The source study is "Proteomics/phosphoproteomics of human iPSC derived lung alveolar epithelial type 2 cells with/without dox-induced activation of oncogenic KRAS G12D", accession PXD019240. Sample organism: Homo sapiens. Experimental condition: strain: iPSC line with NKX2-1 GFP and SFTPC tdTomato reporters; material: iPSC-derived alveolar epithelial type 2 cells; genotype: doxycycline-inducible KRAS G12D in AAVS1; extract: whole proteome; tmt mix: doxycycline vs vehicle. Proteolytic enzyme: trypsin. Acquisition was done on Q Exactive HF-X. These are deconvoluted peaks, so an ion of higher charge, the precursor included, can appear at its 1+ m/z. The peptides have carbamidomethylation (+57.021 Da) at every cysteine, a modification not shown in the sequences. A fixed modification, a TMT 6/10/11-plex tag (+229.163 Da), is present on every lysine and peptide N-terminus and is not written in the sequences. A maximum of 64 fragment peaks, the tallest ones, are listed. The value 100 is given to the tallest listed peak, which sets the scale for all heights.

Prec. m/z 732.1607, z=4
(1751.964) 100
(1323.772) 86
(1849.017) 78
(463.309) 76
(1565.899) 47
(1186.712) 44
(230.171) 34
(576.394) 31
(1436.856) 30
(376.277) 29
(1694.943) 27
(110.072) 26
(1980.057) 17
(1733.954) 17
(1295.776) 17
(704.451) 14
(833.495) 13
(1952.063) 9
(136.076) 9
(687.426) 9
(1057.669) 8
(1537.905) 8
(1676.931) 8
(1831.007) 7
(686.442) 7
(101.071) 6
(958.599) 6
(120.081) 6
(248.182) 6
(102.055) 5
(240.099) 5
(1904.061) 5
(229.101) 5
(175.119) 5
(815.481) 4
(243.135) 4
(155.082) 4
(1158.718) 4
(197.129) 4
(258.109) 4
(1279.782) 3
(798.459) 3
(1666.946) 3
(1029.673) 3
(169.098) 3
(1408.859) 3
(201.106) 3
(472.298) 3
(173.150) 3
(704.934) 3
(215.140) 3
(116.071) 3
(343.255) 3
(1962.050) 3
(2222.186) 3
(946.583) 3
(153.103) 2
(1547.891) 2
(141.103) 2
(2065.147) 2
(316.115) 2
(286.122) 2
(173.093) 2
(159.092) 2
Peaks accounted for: 376.28 [y1 +K], 463.31 [y2 +S], 576.39 [y3 +L], 704.45 [y4 +Q], 833.50 [y5 +E], 946.58 [y6 +I], 343.26 [b1 +L], 472.30 [b2 +E], 958.60 [b4 +EK], 1057.67 [b5 +V], 1186.71 [b6 +E], 1323.77 [b7 +H], 1436.86 [b8 +L], 1565.90 [b9 +E], 1694.94 [b10 +E], 1751.96 [b11 +G], 1849.02 [b12 +P], 1980.06 [b13 +M], 2222.19 [b15 +IE], 686.44 [y4-H2O], 687.43 [y4-NH3], 815.48 [y5-H2O], 1547.89 [b9-H2O], 1676.93 [b10-H2O], 1733.95 [b11-H2O], 1831.01 [b12-H2O], 1962.05 [b13-H2O], 1029.67 [a5], 1158.72 [a6], 1295.78 [a7], 1408.86 [a8], 1537.91 [a9], 1666.95 [a10], 1952.06 [a13], 155.08 [internal GP], 201.11 [internal PM-CO], 215.14 [internal LE-CO], 229.10 [internal PM], 240.10 [internal EQ-H2O], 243.14 [internal LE], 258.11 [internal EQ], 286.12 [internal GPM], 316.12 [internal EEG], 101.07 [immonium Q], 102.06 [immonium E], 110.07 [immonium H], 230.17 [whole tag]
Candidates: {"LEEKVEHLEEGPMIEQLSK": "confident"}
Modifications: only the fixed ones | Formula: C121[13C]12H220N27[15N]3O40S | Calculated mass: 2924.6137 Da | Bonds covered: 17 of 18 | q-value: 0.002 | Protein match: Large ribosomal subunit protein mL42 (MRPL42, Q9Y6G3) | Protein positions: 96-114 | Organism: Homo sapiens | Order not fixed by the main ion series: E3-K4